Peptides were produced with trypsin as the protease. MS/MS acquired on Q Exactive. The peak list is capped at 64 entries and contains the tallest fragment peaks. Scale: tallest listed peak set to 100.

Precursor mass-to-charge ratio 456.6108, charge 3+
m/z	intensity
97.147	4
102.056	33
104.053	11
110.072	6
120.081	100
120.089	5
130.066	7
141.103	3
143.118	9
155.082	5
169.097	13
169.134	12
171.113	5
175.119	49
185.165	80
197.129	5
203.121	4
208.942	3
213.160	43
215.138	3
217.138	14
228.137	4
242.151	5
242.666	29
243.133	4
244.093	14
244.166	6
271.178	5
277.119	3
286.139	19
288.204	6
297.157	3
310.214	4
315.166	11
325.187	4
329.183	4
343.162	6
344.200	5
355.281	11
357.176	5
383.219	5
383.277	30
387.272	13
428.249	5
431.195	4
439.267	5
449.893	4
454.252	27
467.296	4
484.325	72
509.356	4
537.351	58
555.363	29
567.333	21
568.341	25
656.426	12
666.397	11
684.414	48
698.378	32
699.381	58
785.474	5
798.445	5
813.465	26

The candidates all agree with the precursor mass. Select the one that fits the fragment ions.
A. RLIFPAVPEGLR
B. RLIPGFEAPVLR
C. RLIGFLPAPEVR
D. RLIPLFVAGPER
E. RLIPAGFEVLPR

The answer is B. Ion matches (b and y): 3 for A, 10 for B, 2 for C, 2 for D and 4 for E.

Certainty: confident, 99%
Fragment annotation: 102.06 Imm-E, 120.08 Imm-F, 141.10 int. AP-CO, 155.08 int. PG, 169.10 int. AP, 169.13 int. PV-CO, 175.12 y(1), 185.17 int. VL-CO, 197.13 int. PV, 213.16 int. VL, 242.67 y(4)++, 271.18 y(2)-NH3, 277.12 int. FE, 288.20 y(2), 310.21 int. PVL, 355.28 a(3), 383.28 b(3), 387.27 y(3), 431.20 int. PGFE, 467.30 y(4)-NH3, 484.33 y(4), 509.36 a(5), 537.35 b(5), 555.36 y(5), 656.43 a(6), 684.41 b(6), 813.47 b(7)